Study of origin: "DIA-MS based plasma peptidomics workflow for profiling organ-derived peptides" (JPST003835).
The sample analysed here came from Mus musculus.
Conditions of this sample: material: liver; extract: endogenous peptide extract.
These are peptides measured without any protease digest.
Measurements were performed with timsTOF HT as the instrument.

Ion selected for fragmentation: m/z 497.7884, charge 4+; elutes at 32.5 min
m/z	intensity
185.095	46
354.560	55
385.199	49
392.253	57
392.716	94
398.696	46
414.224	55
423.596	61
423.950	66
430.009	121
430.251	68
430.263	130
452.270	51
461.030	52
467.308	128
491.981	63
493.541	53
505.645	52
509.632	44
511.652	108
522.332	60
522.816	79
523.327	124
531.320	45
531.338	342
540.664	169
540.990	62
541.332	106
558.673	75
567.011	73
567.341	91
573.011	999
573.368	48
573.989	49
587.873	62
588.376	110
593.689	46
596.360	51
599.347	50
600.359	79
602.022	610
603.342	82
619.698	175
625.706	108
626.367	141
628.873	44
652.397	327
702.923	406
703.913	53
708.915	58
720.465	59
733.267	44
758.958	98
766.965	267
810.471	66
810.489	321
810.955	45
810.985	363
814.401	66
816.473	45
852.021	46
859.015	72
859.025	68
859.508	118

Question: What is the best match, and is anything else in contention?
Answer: [+42.0106]-AASPSKTEIQTIFKRLR
Assignment confidence: 99%
Alternative assignments: -

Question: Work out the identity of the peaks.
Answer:
m/z 185.095: b(2)
m/z 354.560: y(8)(3+)
m/z 392.253: y(9)(3+)
m/z 398.696: b(8)-H2O(2+)
m/z 430.009: y(14)(4+)
m/z 430.263: y(14)(4+)+i
m/z 467.308: y(7)(2+)
m/z 493.541: p-NH3(4+)
m/z 511.652: y(12)(3+)
m/z 522.332: y(8)-H2O(2+)
m/z 522.816: y(8)-NH3(2+)
m/z 531.338: y(8)(2+)
m/z 540.664: y(13)(3+)
m/z 573.011: y(14)(3+)
m/z 587.873: y(9)(2+)
m/z 602.022: y(15)(3+)
m/z 625.706: y(16)(3+)
m/z 652.397: y(10)(2+)
m/z 702.923: y(11)(2+)
m/z 766.965: y(12)(2+)
m/z 810.489: y(13)(2+)
m/z 810.985: y(13)(2+)+i
m/z 814.401: b(8)
m/z 859.015: y(14)(2+)